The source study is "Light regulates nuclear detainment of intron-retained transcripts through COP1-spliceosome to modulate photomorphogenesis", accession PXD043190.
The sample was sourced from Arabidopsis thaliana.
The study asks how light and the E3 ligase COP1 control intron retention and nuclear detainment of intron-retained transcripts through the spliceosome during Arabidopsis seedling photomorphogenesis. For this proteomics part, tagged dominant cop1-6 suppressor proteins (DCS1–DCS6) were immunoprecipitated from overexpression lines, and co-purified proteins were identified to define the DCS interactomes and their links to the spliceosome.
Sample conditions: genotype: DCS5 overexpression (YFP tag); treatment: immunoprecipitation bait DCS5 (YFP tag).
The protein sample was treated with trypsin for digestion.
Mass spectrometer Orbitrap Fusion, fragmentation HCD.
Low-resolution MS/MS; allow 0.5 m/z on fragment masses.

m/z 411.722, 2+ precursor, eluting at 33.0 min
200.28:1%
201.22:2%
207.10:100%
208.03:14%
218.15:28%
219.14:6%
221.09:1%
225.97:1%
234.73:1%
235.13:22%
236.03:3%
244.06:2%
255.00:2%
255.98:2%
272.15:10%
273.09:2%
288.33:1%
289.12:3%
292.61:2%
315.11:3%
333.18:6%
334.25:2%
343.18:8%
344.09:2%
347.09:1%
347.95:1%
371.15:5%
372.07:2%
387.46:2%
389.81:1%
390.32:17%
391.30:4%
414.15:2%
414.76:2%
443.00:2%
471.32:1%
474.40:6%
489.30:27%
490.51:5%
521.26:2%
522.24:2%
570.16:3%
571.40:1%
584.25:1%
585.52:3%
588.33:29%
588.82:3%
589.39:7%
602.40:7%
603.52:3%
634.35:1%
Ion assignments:
y2+ +AK	218.15
y3+ +D	333.18
y4+ +G	390.32
y5+ +V	489.30
y6+ +V	588.33
b2+ +SF	235.13
b3+ +V	334.25
y2-NH3+	201.22
y3-H2O+	315.11
a2+	207.10
y4+ 13C	391.30
Candidate sequences: {"SFVVGDAK": "99%"}
Modifications: none | Molecular formula: C37H59N9O12 | Backbone bonds with an ion: 5 of 7 | Organism: Arabidopsis thaliana | Measured neutral mass: 821.429 Da | Termini: one end was not made by the enzyme